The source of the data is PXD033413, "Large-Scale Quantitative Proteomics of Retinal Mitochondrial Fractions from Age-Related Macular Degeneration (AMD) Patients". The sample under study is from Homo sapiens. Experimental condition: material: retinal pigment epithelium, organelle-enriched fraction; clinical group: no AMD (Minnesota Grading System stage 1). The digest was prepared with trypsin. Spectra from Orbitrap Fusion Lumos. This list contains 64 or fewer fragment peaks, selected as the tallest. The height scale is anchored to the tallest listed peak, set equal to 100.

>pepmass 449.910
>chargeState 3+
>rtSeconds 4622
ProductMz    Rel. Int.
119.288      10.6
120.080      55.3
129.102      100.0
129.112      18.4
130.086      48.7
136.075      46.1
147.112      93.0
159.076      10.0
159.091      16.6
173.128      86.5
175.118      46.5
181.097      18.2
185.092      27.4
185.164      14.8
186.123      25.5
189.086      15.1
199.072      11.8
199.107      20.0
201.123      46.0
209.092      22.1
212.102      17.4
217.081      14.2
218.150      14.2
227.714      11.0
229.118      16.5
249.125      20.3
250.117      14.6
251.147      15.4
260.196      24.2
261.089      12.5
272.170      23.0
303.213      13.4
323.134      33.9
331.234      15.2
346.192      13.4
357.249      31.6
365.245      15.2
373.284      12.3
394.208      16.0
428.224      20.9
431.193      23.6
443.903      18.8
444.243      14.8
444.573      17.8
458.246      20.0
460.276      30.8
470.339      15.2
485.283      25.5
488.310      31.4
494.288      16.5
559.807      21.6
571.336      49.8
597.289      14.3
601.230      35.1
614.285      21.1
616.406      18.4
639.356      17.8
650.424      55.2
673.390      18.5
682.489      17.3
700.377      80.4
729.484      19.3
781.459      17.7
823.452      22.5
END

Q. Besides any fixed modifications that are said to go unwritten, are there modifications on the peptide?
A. No reportable modification.

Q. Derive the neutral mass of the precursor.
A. Result 1346.708 Da; calc: (m/z − 1.00728) × 3.

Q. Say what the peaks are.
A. 147.112 [y1 +K], 260.196 [y2 +L], 373.284 [y3 +L], 488.310 [y4 +D], 616.406 [y5 +K], 729.484 [y6 +L], 365.245 [y6^2], 494.288 [y8^2 +EE], 559.807 [y9^2 +M], 129.102 [y1-H2O], 130.086 [y1-NH3], 485.283 [y8-H2O^2], 212.102 [b2-H2O], 601.230 [b5-H2O], 443.903 [prec-H2O^3]

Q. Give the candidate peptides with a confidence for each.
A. QTMEELKDLLK [99%]

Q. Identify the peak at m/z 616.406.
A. The ion y5 accounts for m/z 616.406: the last 5 residues (KDLLK), charge 1+.

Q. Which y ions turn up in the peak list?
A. y1, y2, y3, y4, y5, y6, y8 and y9.

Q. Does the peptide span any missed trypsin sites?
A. 1, located after K7.